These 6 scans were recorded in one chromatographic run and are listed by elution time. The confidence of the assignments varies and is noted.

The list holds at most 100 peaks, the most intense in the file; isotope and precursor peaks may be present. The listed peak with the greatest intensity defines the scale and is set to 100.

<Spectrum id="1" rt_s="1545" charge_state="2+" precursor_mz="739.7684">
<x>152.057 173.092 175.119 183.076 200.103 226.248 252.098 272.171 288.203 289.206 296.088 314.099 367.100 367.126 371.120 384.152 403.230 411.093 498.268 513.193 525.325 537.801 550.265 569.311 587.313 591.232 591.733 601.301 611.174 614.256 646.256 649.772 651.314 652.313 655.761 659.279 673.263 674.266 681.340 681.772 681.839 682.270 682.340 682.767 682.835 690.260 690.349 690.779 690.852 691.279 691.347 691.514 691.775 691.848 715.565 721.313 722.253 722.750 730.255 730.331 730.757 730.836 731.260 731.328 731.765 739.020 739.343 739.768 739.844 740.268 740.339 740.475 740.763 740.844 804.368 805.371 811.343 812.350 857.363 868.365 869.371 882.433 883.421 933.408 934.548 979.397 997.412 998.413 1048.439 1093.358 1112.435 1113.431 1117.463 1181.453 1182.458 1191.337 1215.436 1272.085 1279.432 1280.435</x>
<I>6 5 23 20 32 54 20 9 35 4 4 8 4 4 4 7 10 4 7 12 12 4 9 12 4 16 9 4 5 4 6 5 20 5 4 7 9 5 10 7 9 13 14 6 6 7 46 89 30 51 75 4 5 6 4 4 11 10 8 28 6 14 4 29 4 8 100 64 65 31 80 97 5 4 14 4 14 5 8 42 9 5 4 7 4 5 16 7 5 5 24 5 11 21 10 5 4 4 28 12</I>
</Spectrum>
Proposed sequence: AQS[Phospho]DEGC[Carbamidomethyl]TM[Oxidation]DLR (prob. 0.99)
Matched intensity: 43% | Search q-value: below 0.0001 | Precursor neutral mass: 1477.522 Da | Stretches of unproven order: A1-Q2
Interpreted peaks:
175.119,y1
183.076,b2-NH3
200.103,b2
288.203,y2
289.206,y2 isotope
367.100,b3
384.152,b4-H3PO4
403.230,y3
411.093,int QS[Phospho]D
513.193,b5-H3PO4
550.265,y4
587.313,y5-CH4SO
591.232,y10-H3PO4^2
591.733,y10-H3PO4^2 isotope
611.174,b5
651.314,y5
652.313,y5 isotope
690.779,precursor-H3PO4^2
691.279,precursor-H3PO4^2 isotope
691.775,precursor-H3PO4^2 2nd isotope
739.768,precursor^2
740.268,precursor^2 isotope
740.763,precursor^2 2nd isotope
804.368,y7-CH4SO
805.371,y7-CH4SO isotope
811.343,y6
812.350,y6 isotope
868.365,y7
869.371,y7 isotope
933.408,y8-CH4SO
979.397,y8-H2O
997.412,y8
998.413,y8 isotope
1048.439,y9-CH4SO
1093.358,b10-H3PO4
1112.435,y9
1113.431,y9 isotope
1181.453,y10-H3PO4
1182.458,y10-H3PO4 isotope
1191.337,b10
1215.436,y10-CH4SO
1279.432,y10
1280.435,y10 isotope

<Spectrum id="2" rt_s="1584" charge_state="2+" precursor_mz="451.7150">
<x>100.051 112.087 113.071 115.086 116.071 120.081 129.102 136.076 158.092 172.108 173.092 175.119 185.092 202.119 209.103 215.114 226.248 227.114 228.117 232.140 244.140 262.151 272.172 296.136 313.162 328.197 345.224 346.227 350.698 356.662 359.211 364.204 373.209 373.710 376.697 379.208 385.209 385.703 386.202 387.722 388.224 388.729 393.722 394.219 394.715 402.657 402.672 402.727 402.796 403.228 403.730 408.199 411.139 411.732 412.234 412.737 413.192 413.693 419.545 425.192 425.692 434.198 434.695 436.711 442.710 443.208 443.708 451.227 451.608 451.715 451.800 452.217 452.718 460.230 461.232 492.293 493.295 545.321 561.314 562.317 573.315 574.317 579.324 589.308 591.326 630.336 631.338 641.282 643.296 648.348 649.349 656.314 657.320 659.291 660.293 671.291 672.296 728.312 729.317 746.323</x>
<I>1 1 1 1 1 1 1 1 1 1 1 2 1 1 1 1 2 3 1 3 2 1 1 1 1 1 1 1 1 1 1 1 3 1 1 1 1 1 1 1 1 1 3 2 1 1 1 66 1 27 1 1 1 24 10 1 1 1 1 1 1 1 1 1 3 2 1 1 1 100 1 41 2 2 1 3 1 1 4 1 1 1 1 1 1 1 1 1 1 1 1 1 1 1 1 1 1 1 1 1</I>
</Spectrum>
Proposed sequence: SRS[Phospho]FLGR (prob. 0.99)
Matched intensity: 81% | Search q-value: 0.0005 | Precursor neutral mass: 901.415 Da | Stretches of unproven order: none
Interpreted peaks:
112.087,immonium R-NH3
120.081,immonium F
158.092,y1-NH3
175.119,y1
215.114,y2-NH3
227.114,b2-NH3
228.117,b2-NH3 isotope
232.140,y2
244.140,b2
313.162,b3-H3PO4
328.197,y3-NH3
345.224,y3
346.227,y3 isotope
359.211,y6-H3PO4^2
402.727,precursor-H3PO4^2
403.228,precursor-H3PO4^2 isotope
403.730,precursor-H3PO4^2 2nd isotope
408.199,y6^2
411.139,b3
442.710,precursor-H2O^2
443.208,precursor-H2O^2 isotope
443.708,precursor-H2O^2 2nd isotope
451.715,precursor^2
452.217,precursor^2 isotope
452.718,precursor^2 2nd isotope
460.230,b4-H3PO4
461.232,b4-H3PO4 isotope
492.293,y4
493.295,y4 isotope
561.314,y5-H3PO4
562.317,y5-H3PO4 isotope
573.315,b5-H3PO4
574.317,b5-H3PO4 isotope
630.336,b6-H3PO4
631.338,b6-H3PO4 isotope
641.282,y5-H2O
643.296,a5
659.291,y5
660.293,y5 isotope
671.291,b5
672.296,b5 isotope
728.312,b6
729.317,b6 isotope

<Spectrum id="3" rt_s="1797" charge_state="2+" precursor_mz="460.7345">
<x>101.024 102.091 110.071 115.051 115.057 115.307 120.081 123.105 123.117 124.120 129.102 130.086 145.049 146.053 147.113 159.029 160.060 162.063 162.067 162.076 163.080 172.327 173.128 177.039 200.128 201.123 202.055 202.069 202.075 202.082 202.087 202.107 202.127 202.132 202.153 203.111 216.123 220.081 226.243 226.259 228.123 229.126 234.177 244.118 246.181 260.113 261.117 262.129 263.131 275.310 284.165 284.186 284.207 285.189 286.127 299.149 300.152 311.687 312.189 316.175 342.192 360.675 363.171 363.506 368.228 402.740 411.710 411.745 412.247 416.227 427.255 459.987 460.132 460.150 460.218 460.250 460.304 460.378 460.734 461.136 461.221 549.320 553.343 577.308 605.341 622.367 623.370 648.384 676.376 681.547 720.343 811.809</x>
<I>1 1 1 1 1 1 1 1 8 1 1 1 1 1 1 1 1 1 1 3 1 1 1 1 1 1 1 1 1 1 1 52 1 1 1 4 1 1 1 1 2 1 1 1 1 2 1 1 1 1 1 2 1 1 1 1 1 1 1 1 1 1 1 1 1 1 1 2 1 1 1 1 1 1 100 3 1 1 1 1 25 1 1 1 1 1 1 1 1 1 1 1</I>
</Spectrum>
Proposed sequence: S[Phospho]ISHGLVK (prob. 0.35); SIS[Phospho]HGLVK (prob. 0.25)
Precursor neutral mass: 919.454 Da
Interpreted peaks under the best match:
110.071,immonium H
129.102,y1-H2O
130.086,y1-NH3
147.113,y1
246.181,y2
311.687,y6-H2O^2
312.189,y6-H2O^2 isotope
368.228,y7-H2O^2
411.745,precursor-H3PO4^2
412.247,precursor-H3PO4^2 isotope
460.734,precursor^2
553.343,y5
577.308,b6-H3PO4
622.367,y6-H2O
623.370,y6-H2O isotope
676.376,b7-H3PO4

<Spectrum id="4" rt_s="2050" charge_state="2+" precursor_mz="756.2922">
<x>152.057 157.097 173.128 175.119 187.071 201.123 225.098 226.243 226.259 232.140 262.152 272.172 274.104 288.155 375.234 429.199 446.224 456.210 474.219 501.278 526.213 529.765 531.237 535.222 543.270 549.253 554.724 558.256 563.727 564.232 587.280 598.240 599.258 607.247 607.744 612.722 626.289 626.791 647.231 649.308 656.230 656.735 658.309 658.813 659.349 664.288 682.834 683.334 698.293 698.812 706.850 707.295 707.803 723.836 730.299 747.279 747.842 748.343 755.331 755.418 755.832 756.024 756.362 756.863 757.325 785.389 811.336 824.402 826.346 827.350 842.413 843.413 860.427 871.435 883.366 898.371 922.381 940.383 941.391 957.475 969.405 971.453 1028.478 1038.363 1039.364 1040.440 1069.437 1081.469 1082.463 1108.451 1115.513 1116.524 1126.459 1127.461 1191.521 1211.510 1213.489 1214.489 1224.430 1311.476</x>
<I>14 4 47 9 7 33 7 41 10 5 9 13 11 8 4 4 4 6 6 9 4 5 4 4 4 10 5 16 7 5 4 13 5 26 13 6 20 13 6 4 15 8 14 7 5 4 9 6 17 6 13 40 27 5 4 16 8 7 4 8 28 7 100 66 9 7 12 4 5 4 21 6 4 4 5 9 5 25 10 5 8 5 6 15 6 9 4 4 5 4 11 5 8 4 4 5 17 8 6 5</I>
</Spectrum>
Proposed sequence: SLSGEGGS[Phospho]GTGS[Phospho]LSR (prob. 0.95)
Matched intensity: 41% | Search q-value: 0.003 | Precursor neutral mass: 1510.570 Da | Stretches of unproven order: S1-L2, G4-E5, G7-T10, G11-S12
Interpreted peaks:
173.128,a2
175.119,y1
187.071,int GE
201.123,b2
262.152,y2
274.104,int SGE
288.155,b3
375.234,y3
446.224,a5
456.210,b5-H2O
474.219,b5
501.278,y5-H3PO4
531.237,b6
535.222,y11-H3PO4^2
563.727,y12-H3PO4^2
564.232,y12-H3PO4^2 isotope
599.258,y5
607.247,y13-H3PO4^2
607.744,y13-H3PO4^2 isotope
612.722,y12^2
647.231,y13-H2O^2
656.230,y13^2
656.735,y13^2 isotope
659.349,y7-H3PO4
707.295,precursor-H3PO4^2
707.803,precursor-H3PO4^2 isotope
747.279,precursor-H2O^2
826.346,y8-H3PO4
827.350,y8-H3PO4 isotope
883.366,y9-H3PO4
940.383,y10-H3PO4
941.391,y10-H3PO4 isotope
1038.363,y10
1039.364,y10 isotope
1069.437,y11-H3PO4
1126.459,y12-H3PO4
1127.461,y12-H3PO4 isotope
1213.489,y13-H3PO4
1214.489,y13-H3PO4 isotope
1224.430,y12
1311.476,y13

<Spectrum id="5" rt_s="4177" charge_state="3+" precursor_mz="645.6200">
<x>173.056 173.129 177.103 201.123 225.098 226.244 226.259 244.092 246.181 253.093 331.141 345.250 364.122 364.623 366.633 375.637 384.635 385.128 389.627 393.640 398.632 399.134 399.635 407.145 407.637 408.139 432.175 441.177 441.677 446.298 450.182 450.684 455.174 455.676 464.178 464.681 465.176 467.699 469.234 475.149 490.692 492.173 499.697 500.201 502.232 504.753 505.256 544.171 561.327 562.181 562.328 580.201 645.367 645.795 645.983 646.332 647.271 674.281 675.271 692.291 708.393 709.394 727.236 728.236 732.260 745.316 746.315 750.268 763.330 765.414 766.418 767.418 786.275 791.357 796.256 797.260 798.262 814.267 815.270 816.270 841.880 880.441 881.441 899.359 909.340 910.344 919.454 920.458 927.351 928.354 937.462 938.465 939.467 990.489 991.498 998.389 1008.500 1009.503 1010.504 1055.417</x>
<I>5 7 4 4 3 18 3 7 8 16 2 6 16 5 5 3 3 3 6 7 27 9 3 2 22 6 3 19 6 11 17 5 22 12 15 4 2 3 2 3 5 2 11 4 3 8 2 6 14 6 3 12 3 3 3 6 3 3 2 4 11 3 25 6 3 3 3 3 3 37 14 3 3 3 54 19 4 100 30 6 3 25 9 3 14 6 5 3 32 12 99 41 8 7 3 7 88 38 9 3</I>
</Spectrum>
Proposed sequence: DHPDDM[Oxidation]SLAGDGFDTVVK (prob. 0.99)
Matched intensity: 87% | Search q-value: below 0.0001 | Source protein: Peroxidase 45 (PER45, Q96522) | Organism: Arabidopsis thaliana | Precursor neutral mass: 1933.838 Da | Stretches of unproven order: D1-H2, P3-D4, V17-K18
Interpreted peaks:
173.056,int GD
173.129,y3^2
201.123,int SL
225.098,a2
244.092,int AGD
246.181,y2
253.093,b2
345.250,y3
364.122,b6^2
364.623,b6^2 isotope
398.632,b7-H2O^2
399.134,b7-H2O^2 isotope
399.635,b7-H2O^2 2nd isotope
407.637,b7^2
408.139,b7^2 isotope
446.298,y4
455.174,b8-H2O^2
455.676,b8-H2O^2 isotope
464.178,b8^2
464.681,b8^2 isotope
465.176,b4
469.234,y9^2
475.149,int PDDM[Oxidation]
490.692,b9-H2O^2
499.697,b9^2
500.201,b9^2 isotope
504.753,y10^2
505.256,y10^2 isotope
561.327,y5
562.181,int PDDM[Oxidation]S
562.328,y5 isotope
580.201,b5
675.271,int PDDM[Oxidation]SL
708.393,y6
709.394,y6 isotope
727.236,b6
728.236,b6 isotope
750.268,b7-CH4SO
765.414,y7
766.418,y7 isotope
767.418,y7 2nd isotope
786.275,a7
796.256,b7-H2O
797.260,b7-H2O isotope
798.262,b7-H2O 2nd isotope
814.267,b7
815.270,b7 isotope
816.270,b7 2nd isotope
841.880,y16^2
880.441,y8
881.441,y8 isotope
899.359,a8
909.340,b8-H2O
910.344,b8-H2O isotope
919.454,y9-H2O
920.458,y9-H2O isotope
927.351,b8
928.354,b8 isotope
937.462,y9
938.465,y9 isotope
939.467,y9 2nd isotope
990.489,y10-H2O
991.498,y10-H2O isotope
998.389,b9
1008.500,y10
1009.503,y10 isotope
1010.504,y10 2nd isotope
1055.417,b10

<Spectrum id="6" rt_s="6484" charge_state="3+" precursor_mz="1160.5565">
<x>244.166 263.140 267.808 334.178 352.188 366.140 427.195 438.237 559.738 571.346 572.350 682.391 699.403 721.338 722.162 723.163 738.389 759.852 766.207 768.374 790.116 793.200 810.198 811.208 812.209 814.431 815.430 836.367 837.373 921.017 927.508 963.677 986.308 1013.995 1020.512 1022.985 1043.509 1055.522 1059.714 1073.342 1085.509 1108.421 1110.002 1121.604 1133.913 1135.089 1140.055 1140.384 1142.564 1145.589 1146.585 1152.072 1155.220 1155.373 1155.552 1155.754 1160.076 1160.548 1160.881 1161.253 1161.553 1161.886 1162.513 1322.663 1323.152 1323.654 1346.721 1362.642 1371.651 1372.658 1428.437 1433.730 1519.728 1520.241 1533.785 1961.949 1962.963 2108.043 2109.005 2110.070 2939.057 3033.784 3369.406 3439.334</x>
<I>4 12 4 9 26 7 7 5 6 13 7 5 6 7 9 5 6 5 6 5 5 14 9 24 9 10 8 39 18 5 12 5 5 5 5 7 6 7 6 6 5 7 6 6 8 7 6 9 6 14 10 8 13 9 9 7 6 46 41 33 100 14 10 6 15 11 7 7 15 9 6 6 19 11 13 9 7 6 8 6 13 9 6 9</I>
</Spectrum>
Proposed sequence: VRS[Phospho]GQLDPNNPIFGQNETSSLSMIDQPDVLK (prob. 0.90)
Matched intensity: 23% | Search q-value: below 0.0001 | Precursor neutral mass: 3478.648 Da | Stretches of unproven order: V1-L6, P8-I12, G14-E17, T18-L21, S22-M23, P27-K31
Interpreted peaks:
571.346,y5
572.350,y5 isotope
699.403,y6
721.338,b6
738.389,b7-H3PO4
759.852,b13^2
814.431,y7
815.430,y7 isotope
836.367,b7
837.373,b7 isotope
927.508,y8
1145.589,y10
1146.585,y10 isotope
1322.663,y24^2
1371.651,b12
1372.658,b12 isotope
1533.785,y14
1961.949,y18
1962.963,y18 isotope
2109.005,y19

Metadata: Source organism: Arabidopsis thaliana. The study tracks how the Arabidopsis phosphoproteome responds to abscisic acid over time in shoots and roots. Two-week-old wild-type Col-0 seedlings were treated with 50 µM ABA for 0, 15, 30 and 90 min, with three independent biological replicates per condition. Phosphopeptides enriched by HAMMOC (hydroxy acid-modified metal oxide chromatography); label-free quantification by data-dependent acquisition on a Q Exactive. Conditions of this sample: strain: Col-0; genotype: wild type; material: root; treatment: abscisic acid (ABA); dose: 50 µM; time: 0 min; extract: phosphopeptide enrichment (HAMMOC). For digestion, trypsin was used. Mass spectrometer Q Exactive, fragmentation HCD.